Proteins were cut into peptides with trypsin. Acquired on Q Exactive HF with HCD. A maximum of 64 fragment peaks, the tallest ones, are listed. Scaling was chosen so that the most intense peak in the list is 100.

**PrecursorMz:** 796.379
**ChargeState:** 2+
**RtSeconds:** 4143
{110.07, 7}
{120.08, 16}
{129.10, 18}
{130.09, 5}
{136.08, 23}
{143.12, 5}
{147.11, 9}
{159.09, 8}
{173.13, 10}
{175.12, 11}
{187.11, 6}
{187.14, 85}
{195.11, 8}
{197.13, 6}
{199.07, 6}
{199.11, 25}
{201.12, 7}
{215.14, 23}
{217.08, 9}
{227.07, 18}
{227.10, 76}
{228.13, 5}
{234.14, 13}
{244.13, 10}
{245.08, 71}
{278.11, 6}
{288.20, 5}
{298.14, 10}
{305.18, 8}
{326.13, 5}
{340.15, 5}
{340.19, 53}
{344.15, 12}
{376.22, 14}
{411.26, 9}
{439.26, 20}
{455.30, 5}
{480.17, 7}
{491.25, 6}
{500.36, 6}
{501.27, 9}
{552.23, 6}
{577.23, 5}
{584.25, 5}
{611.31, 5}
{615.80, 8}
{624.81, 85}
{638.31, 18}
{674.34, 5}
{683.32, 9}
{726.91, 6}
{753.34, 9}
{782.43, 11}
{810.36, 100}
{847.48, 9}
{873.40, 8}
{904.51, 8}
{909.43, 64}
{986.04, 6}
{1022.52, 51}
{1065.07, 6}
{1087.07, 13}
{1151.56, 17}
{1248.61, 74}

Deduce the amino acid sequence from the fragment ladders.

The precursor's neutral mass is 1590.743 Da, given m/z 796.379 and charge 2+.

y series, C-terminal end first, starting from the mass of water plus a proton (19.018):
y1 147.11: +128.09 = K
y2 234.14: +87.03 = S
y3 305.18: +71.04 = A
y4 376.22: +71.04 = A
y5 491.25: +115.03 = D
y6 638.31: +147.06 = F
y7 753.34: +115.03 = D
y8 810.36: +57.02 = G
y9 909.43: +99.07 = V
y10 1022.52: +113.09 = L/I
y11 1151.56: +129.04 = E
y12 1248.61: +97.05 = P
From the final y ion to the whole peptide (MH+): 343.14 = a gap that this step does not resolve

The b-ion series, read from the N-terminus, with a start of 1.007 (one proton):
b2 245.08: +244.07 = maybe D + E, or M(+15.99) + P; order not shown
b3 344.15: +99.07 = V
b ion 683.32: +339.17 = a gap that this step does not resolve

Reading, N- to C-terminus: [gap 244.07]VPELVGDFDAASK (unresolved stretches are given as masses). L stands for leucine or isoleucine, which have the same mass.

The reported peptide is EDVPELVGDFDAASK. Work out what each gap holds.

ED weighs 244.070, for the gap of 244.07.
Calculated mass 1590.741 Da; observed 1590.743 Da.

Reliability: 0.99
Annotated peaks: immonium F at 120.08; y1-H2O at 129.10; y1-NH3 at 130.09; y1 at 147.11; internal-VP at 197.13; internal-PE-CO at 199.11; a2 at 217.08; b2-H2O at 227.07; internal-PE at 227.10; y2 at 234.14; b2 at 245.08; y3 at 305.18; b3-H2O at 326.13; internal-PEL at 340.19; b3 at 344.15; y4 at 376.22; internal-VPEL at 439.26; y5 at 491.25; b5-H2O at 552.23; internal-PELVGD at 611.31; y12-H2O 2+ at 615.80; y12 2+ at 624.81; y6 at 638.31; y13 2+ at 674.34; b6 at 683.32; y7 at 753.34; y8 at 810.36; y9 at 909.43; y10 at 1022.52; y11 at 1151.56; y12 at 1248.61